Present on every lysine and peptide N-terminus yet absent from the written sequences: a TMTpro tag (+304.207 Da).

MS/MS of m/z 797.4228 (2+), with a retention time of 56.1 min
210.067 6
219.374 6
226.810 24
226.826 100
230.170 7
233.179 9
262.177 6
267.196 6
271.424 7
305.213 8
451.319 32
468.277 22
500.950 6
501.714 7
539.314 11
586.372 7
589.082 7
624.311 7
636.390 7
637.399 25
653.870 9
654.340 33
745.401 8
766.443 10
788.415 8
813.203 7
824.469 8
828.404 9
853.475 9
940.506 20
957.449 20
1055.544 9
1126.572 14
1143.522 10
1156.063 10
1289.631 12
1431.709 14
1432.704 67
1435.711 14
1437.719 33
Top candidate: YADSSEWK - 0.99
Error: -1.3 ppm | From protein: Ig-like domain-containing protein (Bd0479, Q6MQI7) | Location: 315-322 | Protein's organism: Bdellovibrio bacteriovorus | Observed mass: 1592.831 Da
Marked peaks: y1 451.319, y2 637.399, y3 766.443, y4 853.475, y5 940.506, y6 1055.544, y7 1126.572, b1 468.277, b2 539.314, b3 654.340, b5 828.404, b6 957.449, b7 1143.522, precursor-H2O^2 788.415, cleaved tag 305.213

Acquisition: The origin of the sample is Bdellovibrio bacteriovorus HD100. Sample conditions: strain: HD100 and K-12 MG1655; material: cell pellet; genotype: wild type; medium: Ca/HEPES buffer. The peptides result from digestion with trypsin. Measurements were performed with Orbitrap Fusion Lumos as the instrument.